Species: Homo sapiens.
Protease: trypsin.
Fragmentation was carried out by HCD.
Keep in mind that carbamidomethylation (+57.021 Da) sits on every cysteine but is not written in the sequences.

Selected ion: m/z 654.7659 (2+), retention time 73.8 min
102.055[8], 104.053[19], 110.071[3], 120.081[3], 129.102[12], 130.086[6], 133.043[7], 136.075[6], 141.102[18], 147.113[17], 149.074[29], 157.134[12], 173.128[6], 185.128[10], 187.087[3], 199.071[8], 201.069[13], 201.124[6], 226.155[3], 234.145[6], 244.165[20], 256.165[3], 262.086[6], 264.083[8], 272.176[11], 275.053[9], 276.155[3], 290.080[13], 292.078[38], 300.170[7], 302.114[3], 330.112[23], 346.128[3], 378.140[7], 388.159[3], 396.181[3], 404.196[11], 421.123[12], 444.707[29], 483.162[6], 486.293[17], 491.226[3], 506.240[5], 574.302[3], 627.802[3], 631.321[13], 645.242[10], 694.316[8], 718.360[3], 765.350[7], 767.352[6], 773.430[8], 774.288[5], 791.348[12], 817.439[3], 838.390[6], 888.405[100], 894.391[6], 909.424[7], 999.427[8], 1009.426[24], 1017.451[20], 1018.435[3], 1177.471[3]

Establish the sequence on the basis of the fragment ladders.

The 2+ precursor ion, m/z 654.7659, has neutral mass 1307.517 Da.

The y ions, taken from the C-terminus, build up from water plus a proton (19.018):
y1 147.113: +128.095 = K
y2 244.165: +97.052 = P
y3 404.196: +160.031 = C(+57.02)
y5 574.302: +170.106 = a gap, perhaps A + V, or G + L/I
y6 631.321: +57.019 = G
y7 791.348: +160.027 = C(+57.02)
y8 888.405: +97.057 = P
y9 1017.451: +129.046 = E
y10 1177.471: +160.020 = C(+57.02)
Subtracting the last y ion from MH+: 131.05 = M

Reading from the N-terminal end, the b series starts at a proton (1.007):
b2 292.078: +291.071 = a gap, perhaps C(+57.02) + M
b3 421.123: +129.045 = E

Reading, N- to C-terminus: MCEPCG{170.106}CPK (unresolved stretches are given as masses).

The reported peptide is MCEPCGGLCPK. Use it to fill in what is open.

170.106 Da is GL, whose residues add up to 170.106.
Total: 1307.513 Da calculated, 1307.517 Da from the precursor.

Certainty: 99%
Fragment annotation: 888.405 y8 | 292.078 b2 | 444.707 y8²⁺ | 244.165 y2 | 1017.451 y9 | 104.053 imm(M) | 147.113 y1 | 631.321 y6 | 290.080 int(CE) | 421.123 b3 | 791.348 y7 | 129.102 y1-H2O | 404.196 y3 | 264.083 a2 | 102.055 imm(E) | 133.043 imm(C(cam)) | 130.086 y1-NH3 | 262.086 int(CE-CO) | 226.155 y2-H2O | 396.181 y7²⁺ | 574.302 y5 | 1177.471 y10